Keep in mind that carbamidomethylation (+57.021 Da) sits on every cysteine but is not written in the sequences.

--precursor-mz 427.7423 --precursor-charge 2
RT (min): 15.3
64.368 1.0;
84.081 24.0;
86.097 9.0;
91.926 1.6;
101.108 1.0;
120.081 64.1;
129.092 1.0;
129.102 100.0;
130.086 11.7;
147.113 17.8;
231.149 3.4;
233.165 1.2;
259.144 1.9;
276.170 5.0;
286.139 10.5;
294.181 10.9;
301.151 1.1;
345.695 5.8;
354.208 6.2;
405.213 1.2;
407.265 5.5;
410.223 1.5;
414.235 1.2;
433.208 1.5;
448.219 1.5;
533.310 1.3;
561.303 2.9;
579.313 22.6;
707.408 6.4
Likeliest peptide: FKGDLFK
Certainty: confident
Mods: none | Intensity explained: 97% | From protein: Pyruvate:ferredoxin oxidoreductase and related 2-oxoacid:ferredoxin oxidoreductases, gamma subunit (porG, B5Y9E1) | Location: 156-162 | Species: Coprothermobacter proteolyticus | Observed mass: 853.470 Da | Stretches of unproven order: G3-D4
Peaks accounted for:
64.368 1.0 "?";
84.081 24.0 "imm. K-NH3";
86.097 9.0 "imm. L/I";
91.926 1.6 "?";
101.108 1.0 "imm. K";
120.081 64.1 "imm. F";
129.092 1.0 "?";
129.102 100.0 "y1-H2O";
130.086 11.7 "y1-NH3";
147.113 17.8 "y1";
231.149 3.4 "?";
233.165 1.2 "?";
259.144 1.9 "b2-NH3";
276.170 5.0 "b2";
286.139 10.5 "internal GDL";
294.181 10.9 "y2";
301.151 1.1 "internal KGD";
345.695 5.8 "y6-NH3++";
354.208 6.2 "y6++";
405.213 1.2 "?";
407.265 5.5 "y3";
410.223 1.5 "?";
414.235 1.2 "internal KGDL";
433.208 1.5 "internal GDLF";
448.219 1.5 "b4";
533.310 1.3 "a5";
561.303 2.9 "b5";
579.313 22.6 "y5";
707.408 6.4 "y6"

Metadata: Recorded for this sample: organism: SEM1b microbial consortium (Ruminiclostridium thermocellum, Coprothermobacter proteolyticus, Methanothermobacter thermautotrophicus and others); material: cells from culture; medium: spruce cellulose medium; time: 13 h. Proteins were proteolysed with trypsin. Spectra were acquired by HCD fragmentation; the instrument was Q Exactive.